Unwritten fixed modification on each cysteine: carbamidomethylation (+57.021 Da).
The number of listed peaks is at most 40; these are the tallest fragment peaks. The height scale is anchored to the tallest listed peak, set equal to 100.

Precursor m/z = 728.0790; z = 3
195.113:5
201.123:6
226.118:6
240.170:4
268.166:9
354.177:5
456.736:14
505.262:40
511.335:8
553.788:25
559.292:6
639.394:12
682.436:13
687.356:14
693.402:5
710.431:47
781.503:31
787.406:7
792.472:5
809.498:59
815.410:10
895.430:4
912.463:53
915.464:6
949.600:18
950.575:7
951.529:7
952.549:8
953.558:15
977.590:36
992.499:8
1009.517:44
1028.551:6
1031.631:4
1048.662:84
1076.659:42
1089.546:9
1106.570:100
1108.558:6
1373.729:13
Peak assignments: {"int. PP": 195.113, "int. PQ": 226.118, "int. AVP": 268.166, "int. PQQ": 354.177, "y7++": 456.736, "y8++": 505.262, "b4": 511.335, "y9++": 553.788, "y4": 559.292, "b5": 639.394, "a6": 682.436, "y5": 687.356, "b6-NH3": 693.402, "b6": 710.431, "a7": 781.503, "b7-NH3": 792.472, "b7": 809.498, "y6": 815.410, "y7-NH3": 895.430, "y7": 912.463, "a9": 949.600, "b9": 977.590, "y8-NH3": 992.499, "y8": 1009.517, "a10": 1048.662, "b10": 1076.659, "y9-NH3": 1089.546, "y9": 1106.570, "y12": 1373.729}
Best candidate: RQIIQAVPAVPPPQQQQQR - 99%
Monoisotopic mass: 2181.2131 Da; Backbone bonds with an ion: 11 of 18; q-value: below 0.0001; Protein match: Flagellar attachment zone protein 1 conserved domain-containing protein (LMXM_25_1060, E9AXI5); Organism: Leishmania mexicana; Order not fixed by the main ion series: R1-I4, P8-A9, Q16-R19

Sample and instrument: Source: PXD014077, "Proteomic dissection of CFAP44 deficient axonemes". Taxon: Leishmania mexicana MHOM/GT/2001/U1103. Recorded for this sample: strain: MHOM/GT/2001/U1103 Cas9 T7; material: flagellar skeletons (axonemes) of promastigotes; genotype: parental (Cas9 T7); extract: detergent- and salt-insoluble flagellar skeleton fraction. Proteolysis was carried out with trypsin. Run on Q Exactive, fragmented with HCD.